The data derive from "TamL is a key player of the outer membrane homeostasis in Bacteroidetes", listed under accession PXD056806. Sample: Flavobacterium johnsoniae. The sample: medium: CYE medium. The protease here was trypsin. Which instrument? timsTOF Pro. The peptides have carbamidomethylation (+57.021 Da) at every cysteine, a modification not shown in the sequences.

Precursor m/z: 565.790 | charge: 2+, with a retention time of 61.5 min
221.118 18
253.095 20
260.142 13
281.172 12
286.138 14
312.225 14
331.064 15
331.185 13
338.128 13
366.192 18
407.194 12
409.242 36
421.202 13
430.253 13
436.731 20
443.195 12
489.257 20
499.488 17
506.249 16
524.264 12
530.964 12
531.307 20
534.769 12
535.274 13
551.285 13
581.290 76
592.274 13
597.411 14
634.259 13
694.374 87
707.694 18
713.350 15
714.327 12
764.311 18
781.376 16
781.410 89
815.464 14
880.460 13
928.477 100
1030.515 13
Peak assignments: 928.477 is y8, 781.410 is y7, 694.374 is y6, 581.290 is y5, 409.242 is y3, 286.138 is int LGD, 524.264 is y4
Shortlist:
#1 TTFSLGDYVK 99%
Mods: none | Chemical formula: C52H79N11O17 | Share of listed intensity explained: 46% | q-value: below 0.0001